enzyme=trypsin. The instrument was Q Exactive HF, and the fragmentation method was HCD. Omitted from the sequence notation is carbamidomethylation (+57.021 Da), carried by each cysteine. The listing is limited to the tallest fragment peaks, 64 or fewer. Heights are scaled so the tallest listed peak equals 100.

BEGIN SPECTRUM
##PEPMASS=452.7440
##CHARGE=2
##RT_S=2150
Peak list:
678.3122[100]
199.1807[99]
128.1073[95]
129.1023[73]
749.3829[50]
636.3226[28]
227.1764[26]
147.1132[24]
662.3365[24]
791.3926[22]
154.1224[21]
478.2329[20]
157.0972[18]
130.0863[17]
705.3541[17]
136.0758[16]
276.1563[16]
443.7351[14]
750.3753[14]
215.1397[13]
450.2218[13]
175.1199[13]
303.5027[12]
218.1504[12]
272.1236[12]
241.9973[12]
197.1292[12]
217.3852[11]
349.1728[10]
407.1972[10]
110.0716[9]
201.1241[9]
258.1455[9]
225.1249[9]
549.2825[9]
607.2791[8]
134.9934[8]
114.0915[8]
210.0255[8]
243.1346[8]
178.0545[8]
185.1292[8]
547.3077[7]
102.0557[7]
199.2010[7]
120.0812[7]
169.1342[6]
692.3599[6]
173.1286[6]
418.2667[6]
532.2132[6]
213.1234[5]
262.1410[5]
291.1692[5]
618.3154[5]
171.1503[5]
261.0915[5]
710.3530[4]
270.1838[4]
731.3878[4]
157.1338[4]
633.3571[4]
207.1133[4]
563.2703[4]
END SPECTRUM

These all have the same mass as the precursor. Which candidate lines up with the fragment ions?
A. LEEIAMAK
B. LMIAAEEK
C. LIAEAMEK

LIAEAMEK, labeled C.

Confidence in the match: 0.99
Fragment ions:
678.3122: y6
199.1807: a2
129.1023: y1-H2O
227.1764: b2
147.1132: y1
791.3926: y7
478.2329: y4
130.0863: y1-NH3
276.1563: y2
443.7351: parent-H2O++
272.1236: int AEA
407.1972: y3
258.1455: y2-H2O
607.2791: y5
102.0557: imm. E